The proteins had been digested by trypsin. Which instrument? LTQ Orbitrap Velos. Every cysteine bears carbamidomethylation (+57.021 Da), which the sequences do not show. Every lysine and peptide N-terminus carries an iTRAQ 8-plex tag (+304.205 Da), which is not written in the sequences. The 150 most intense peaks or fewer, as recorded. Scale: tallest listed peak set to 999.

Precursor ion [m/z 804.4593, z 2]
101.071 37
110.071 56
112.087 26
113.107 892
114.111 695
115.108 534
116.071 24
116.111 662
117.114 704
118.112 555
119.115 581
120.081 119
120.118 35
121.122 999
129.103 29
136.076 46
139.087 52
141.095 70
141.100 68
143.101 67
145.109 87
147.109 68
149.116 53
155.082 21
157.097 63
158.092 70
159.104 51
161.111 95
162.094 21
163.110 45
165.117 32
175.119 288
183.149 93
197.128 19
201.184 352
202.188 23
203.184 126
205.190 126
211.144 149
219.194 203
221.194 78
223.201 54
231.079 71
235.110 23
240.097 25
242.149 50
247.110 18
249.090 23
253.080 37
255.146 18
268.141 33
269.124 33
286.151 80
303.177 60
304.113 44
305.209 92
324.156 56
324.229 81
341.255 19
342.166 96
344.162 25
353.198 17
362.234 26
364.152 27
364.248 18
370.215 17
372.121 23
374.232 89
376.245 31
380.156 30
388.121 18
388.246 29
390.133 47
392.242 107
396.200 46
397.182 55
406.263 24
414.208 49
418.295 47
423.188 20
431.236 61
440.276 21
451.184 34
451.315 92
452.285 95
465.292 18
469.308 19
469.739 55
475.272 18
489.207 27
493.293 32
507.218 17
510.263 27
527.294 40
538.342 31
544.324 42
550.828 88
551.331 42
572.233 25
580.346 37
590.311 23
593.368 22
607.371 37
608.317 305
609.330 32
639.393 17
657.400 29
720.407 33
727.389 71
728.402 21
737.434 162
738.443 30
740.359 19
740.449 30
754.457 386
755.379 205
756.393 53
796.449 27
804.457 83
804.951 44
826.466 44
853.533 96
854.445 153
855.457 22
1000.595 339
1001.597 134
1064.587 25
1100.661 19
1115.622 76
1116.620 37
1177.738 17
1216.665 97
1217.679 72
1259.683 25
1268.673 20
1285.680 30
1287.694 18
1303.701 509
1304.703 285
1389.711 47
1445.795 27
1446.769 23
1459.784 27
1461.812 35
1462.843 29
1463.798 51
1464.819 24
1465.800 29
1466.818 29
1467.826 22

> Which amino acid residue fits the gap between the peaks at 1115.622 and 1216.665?
A gap of 101.043 fits threonine (T), residue mass 101.048.

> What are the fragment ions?
* 175.12 = y1
* 303.18 = y2
* 431.24 = y3
* 544.32 = y4
* 657.40 = y5
* 754.46 = y6
* 853.53 = y7
* 1000.60 = y8
* 1115.62 = y9
* 1216.67 = y10
* 392.24 = b1
* 493.29 = b2
* 608.32 = b3
* 755.38 = b4
* 854.45 = b5
* 1064.59 = b7
* 158.09 = y1-NH3
* 286.15 = y2-NH3
* 414.21 = y3-NH3
* 527.29 = y4-NH3
* 737.43 = y6-NH3
* 590.31 = b3-H2O
* 364.25 = a1
* 465.29 = a2
* 727.39 = a4
* 826.47 = a5
* 804.46 = precursor(2+)
* 324.23 = PLL internal
* 364.15 = TDF internal
* 452.29 = PLLQ internal
* 580.35 = PLLQQ internal
* 101.07 = Q immonium
* 112.09 = R-NH3 immonium
* 113.11 = tag reporter
* 114.11 = tag reporter
* 115.11 = tag reporter
* 116.11 = tag reporter
* 117.11 = tag reporter
* 118.11 = tag reporter
* 119.12 = tag reporter
* 120.12 = tag reporter
* 121.12 = tag reporter
* 738.44 = y6-NH3 isotope
* 1001.60 = y8 isotope
* 1116.62 = y9 isotope
* 1217.68 = y10 isotope

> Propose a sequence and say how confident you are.
  STDFVPLLQQR	99%

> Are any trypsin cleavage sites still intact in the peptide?
It has none.

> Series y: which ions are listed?
y1, y2, y3, y4, y5, y6, y7, y8, y9 and y10.